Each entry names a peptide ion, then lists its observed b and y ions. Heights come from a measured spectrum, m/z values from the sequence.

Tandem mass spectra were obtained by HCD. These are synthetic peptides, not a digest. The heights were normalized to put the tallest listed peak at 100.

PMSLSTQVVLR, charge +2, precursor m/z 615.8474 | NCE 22
175.119 9 y1
229.101 55 b2
288.203 11 y2
316.133 25 b3
387.271 9 y3
429.217 19 b4
486.340 9 y4
516.249 10 b5
567.321 7 y10^2
614.398 10 y5
617.296 2 b6
715.446 22 y6
745.355 3 b7
802.478 54 y7
844.423 5 b8
915.562 18 y8
943.492 4 b9
1002.594 100 y9
1056.576 6 b10
1133.635 14 y10

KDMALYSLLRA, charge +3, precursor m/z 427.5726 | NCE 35
236.666 3 y4^2
244.129 25 b2
246.156 9 y2
359.240 73 y3
375.170 9 b3
446.207 34 b4
472.324 47 y4
559.291 29 b5
559.356 100 y5
722.420 20 y6
809.386 2 b7

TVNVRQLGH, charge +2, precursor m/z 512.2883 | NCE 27
156.077 79 y1
201.123 22 b2
213.098 40 y2
315.166 11 b3
326.182 5 y3
412.230 45 y7^2
414.235 2 b4
454.241 3 y4
461.764 16 y8^2
570.336 6 b5
610.342 18 y5
698.394 9 b6
709.410 15 y6
811.478 38 b7
823.453 100 y7
868.500 89 b8
922.522 2 y8

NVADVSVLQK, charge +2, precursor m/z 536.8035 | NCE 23
147.113 2 y1
214.119 38 b2
275.171 2 y2
285.156 9 b3
388.255 3 y3
400.183 5 b4
479.782 3 y9^2
487.324 2 y4
499.251 2 b5
574.356 11 y5
673.424 7 y6
788.451 24 y7
859.488 100 y8

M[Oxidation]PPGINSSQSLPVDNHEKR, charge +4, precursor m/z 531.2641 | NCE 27
175.119 6 y1
245.095 3 b2
303.214 6 y2
332.174 5 y8^3
342.183 3 y5^2
399.170 5 b4
399.696 2 y6^2
432.257 2 y3
441.565 2 y11^3
449.230 4 y7^2
497.757 100 y8^2
512.254 13 b5
537.601 2 y14^3
554.299 9 y9^2
597.815 33 y10^2
626.297 14 b6
626.654 3 y17^3
661.844 17 y11^2
683.358 5 y5
705.360 5 y12^2
713.329 9 b7
748.876 3 y13^2
798.385 6 y6
800.361 3 b8
928.419 2 b9
994.506 11 y8
1015.451 3 b10

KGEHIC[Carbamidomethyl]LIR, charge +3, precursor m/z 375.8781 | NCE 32
175.119 38 y1
226.616 3 b4^2
281.163 2 y4^2
288.203 17 y2
315.166 2 b3
337.705 1 y5^2
401.287 31 y3
406.234 44 y6^2
452.225 22 b4
470.755 2 y7^2
499.266 24 y8^2
561.318 100 y4
565.309 1 b5
674.402 41 y5
811.461 6 y6

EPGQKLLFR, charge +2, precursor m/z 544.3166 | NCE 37
175.119 51 y1
227.103 2 b2
322.187 42 y2
338.729 5 y5^2
402.758 1 y6^2
431.269 16 y7^2
435.271 79 y3
479.795 38 y8^2
548.355 100 y4
676.450 62 y5
804.509 10 y6
861.531 39 y7
958.583 2 y8